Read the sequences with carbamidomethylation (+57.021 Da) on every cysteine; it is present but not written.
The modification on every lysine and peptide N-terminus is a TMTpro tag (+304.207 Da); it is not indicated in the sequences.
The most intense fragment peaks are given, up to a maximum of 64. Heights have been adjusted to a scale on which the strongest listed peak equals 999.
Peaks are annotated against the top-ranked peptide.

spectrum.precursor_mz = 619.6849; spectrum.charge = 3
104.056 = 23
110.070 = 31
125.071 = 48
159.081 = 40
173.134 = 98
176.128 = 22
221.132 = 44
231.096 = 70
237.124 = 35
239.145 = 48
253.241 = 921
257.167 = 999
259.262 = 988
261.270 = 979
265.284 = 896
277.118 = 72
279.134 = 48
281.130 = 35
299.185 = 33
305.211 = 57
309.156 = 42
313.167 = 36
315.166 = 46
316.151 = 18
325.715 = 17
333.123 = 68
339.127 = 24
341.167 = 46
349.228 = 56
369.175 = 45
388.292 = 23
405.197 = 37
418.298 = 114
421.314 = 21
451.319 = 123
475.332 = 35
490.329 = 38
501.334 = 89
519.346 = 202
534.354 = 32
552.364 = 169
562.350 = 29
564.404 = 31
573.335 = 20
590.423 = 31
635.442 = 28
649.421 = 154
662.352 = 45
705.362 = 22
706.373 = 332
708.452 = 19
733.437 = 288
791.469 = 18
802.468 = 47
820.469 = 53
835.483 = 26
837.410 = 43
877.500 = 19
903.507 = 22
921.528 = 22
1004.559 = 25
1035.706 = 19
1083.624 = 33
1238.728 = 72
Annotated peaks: [(451.319, "y_1 +K"), (552.364, "y_2 +T"), (649.421, "y_3 +P"), (835.483, "y_5 +EG"), (418.298, "b_1 +I"), (519.346, "b_2 +T"), (733.437, "b_4 +VD"), (820.469, "b_5 +S"), (921.528, "b_6 +T"), (534.354, "y_2-H2O"), (501.334, "b_2-H2O"), (802.468, "b_5-H2O"), (903.507, "b_6-H2O"), (1004.559, "b_7-H2O"), (590.423, "a_3")]
Candidate peptides:
- ITVDSTTEGPTK (0.99)
Calculated monoisotopic mass: 1856.0388 Da; Error: -3.2 ppm; Explained intensity: 17%; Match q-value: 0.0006; Neutral mass: 1856.033 Da; Order taken from the database: V3-D4, E8-G9

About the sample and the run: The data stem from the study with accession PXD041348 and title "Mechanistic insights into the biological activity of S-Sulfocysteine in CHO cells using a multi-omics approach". The sample material stems from Cricetulus griseus. Conditions of this sample: run type: fraction series; strain: CHO-K1 GS; material: cells; extract: tryptic peptides, high pH reversed-phase fraction; fraction: fraction 2. Proteolytic enzyme: trypsin. Mass spectrometer: timsTOF Pro.